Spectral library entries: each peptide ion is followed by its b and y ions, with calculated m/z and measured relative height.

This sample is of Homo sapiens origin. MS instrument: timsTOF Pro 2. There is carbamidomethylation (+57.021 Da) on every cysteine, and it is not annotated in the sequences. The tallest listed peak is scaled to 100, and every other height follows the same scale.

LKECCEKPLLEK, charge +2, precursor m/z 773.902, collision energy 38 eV
371.229 [100%] "b3" | 276.155 [89%] "y2" | 599.376 [77%] "y5" |
727.471 [68%] "y6" | 1176.575 [53%] "y9" | 502.324 [50%] "y4" |
691.290 [48%] "b5" | 1045.480 [47%] "b8" | 242.186 [46%] "b2" |
389.239 [45%] "y3" | 948.428 [41%] "b7" | 1158.565 [39%] "b9" |
1305.618 [36%] "y10" | 1400.691 [30%] "b11" | 531.260 [28%] "b4" |
820.333 [27%] "b6" | 1016.544 [27%] "y8" | 856.514 [22%] "y7" |
1271.649 [6%] "b10"

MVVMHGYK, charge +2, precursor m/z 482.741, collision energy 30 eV
504.257 [100%] "y4" | 367.198 [77%] "y3" | 231.116 [73%] "b2" |
734.365 [67%] "y6" | 833.434 [67%] "y7" | 635.297 [60%] "y5"

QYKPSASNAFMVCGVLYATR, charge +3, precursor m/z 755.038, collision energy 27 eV
613.287 [100%] "b11^2" | 779.441 [79%] "y7" | 939.472 [51%] "y8" |
1038.540 [48%] "y9" | 547.767 [47%] "b10^2" | 662.821 [43%] "b12^2" |
276.167 [42%] "y2" | 623.351 [42%] "y5" | 474.233 [42%] "b9^2" |
1044.998 [41%] "b19^2" | 958.955 [36%] "b17^2" | 347.204 [35%] "y3" |
947.458 [35%] "b9" | 658.828 [34%] "y11^2" | 420.224 [32%] "b3" |
1169.581 [29%] "y10" | 820.882 [28%] "b15^2" | 510.267 [24%] "y4" |
1225.567 [23%] "b11" | 1094.526 [22%] "b10" | 604.309 [17%] "b5" |
877.424 [16%] "b16^2" | 876.421 [11%] "b8" | 519.774 [3%] "y9^2"

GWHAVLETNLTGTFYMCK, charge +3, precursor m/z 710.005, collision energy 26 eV
764.383 [100%] "b14^2" | 504.749 [93%] "b9^2" | 453.696 [84%] "y7^2" |
640.325 [77%] "b12^2" | 664.357 [75%] "b6" | 561.291 [74%] "b10^2" |
906.385 [67%] "y7" | 911.435 [66%] "b16^2" | 551.273 [63%] "b5" |
447.727 [61%] "b8^2" | 601.247 [60%] "y4" | 611.814 [59%] "b11^2" |
668.307 [58%] "y11^2" | 748.316 [58%] "y5" | 894.447 [52%] "b8" |
690.849 [47%] "b13^2" | 1008.490 [47%] "b9" | 849.363 [41%] "y6" |
1007.432 [39%] "y8" | 793.399 [37%] "b7" | 307.143 [30%] "y2" |
1120.517 [30%] "y9" | 1121.574 [26%] "b10" | 560.762 [22%] "y9^2" |
504.220 [5%] "y8^2"

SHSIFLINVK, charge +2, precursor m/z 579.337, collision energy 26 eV
933.577 [100%] "y8" | 586.392 [77%] "y5" | 846.545 [68%] "y7" |
798.451 [61%] "b7" | 912.494 [58%] "b8" | 733.461 [41%] "y6" |
1011.562 [6%] "b9"

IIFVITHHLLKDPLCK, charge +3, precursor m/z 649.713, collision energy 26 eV
517.280 [100%] "y4" | 715.930 [91%] "b12^2" | 860.982 [80%] "y14^2" |
737.914 [72%] "y12^2" | 632.307 [44%] "y5" | 681.372 [29%] "y11^2"

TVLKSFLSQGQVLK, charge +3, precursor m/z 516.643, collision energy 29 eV
359.265 [100%] "y3" | 759.436 [88%] "y7" | 244.166 [78%] "y4^2" |
544.345 [74%] "y5" | 789.487 [47%] "b7" | 1019.588 [44%] "y9" |
672.404 [41%] "y6" | 674.403 [35%] "y12^2" | 676.403 [33%] "b6" |
872.520 [28%] "y8" | 1106.620 [15%] "y10"

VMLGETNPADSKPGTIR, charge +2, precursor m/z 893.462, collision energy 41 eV
1155.612 [100%] "y11" | 530.264 [81%] "b5" | 543.325 [76%] "y5" |
842.408 [74%] "b8" | 288.203 [71%] "y2" | 873.479 [56%] "y8" |
1028.472 [50%] "b10" | 758.452 [48%] "y7" | 1041.569 [45%] "y10" |
745.355 [43%] "b7" | 631.312 [33%] "b6" | 671.420 [31%] "y6" |
1256.659 [17%] "y12" | 1442.723 [7%] "y14"

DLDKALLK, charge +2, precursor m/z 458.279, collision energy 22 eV
572.413 [100%] "y5" | 656.361 [99%] "b6" | 260.197 [95%] "y2" |
472.240 [93%] "b4" | 687.440 [92%] "y6" | 769.445 [86%] "b7" |
543.277 [82%] "b5" | 444.318 [69%] "y4" | 800.524 [62%] "y7" |
229.118 [52%] "b2" | 344.145 [24%] "b3"

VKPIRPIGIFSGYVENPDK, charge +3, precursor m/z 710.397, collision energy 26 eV
951.510 [100%] "y17^2" | 561.363 [75%] "b10^2" | 1008.463 [63%] "y9" |
602.278 [54%] "y5" | 764.456 [52%] "b14^2" | 604.879 [44%] "b11^2" |
473.235 [41%] "y4" | 594.409 [26%] "b5" | 921.431 [14%] "y8"

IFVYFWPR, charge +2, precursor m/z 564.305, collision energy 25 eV
261.160 [100%] "b2" | 458.251 [89%] "y3" | 867.451 [89%] "y6" |
523.292 [84%] "b4" | 768.383 [74%] "y5" | 605.319 [45%] "y4" |
1014.520 [34%] "y7"

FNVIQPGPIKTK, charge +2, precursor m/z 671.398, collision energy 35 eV
740.466 [100%] "y7" | 474.271 [44%] "b4" | 262.119 [42%] "b2" |
376.255 [38%] "y3" | 981.609 [32%] "y9" | 361.187 [28%] "b3" |
586.392 [25%] "y5" | 1080.678 [24%] "y10" | 868.525 [24%] "y8" |
1195.683 [21%] "b11" | 602.330 [14%] "b5"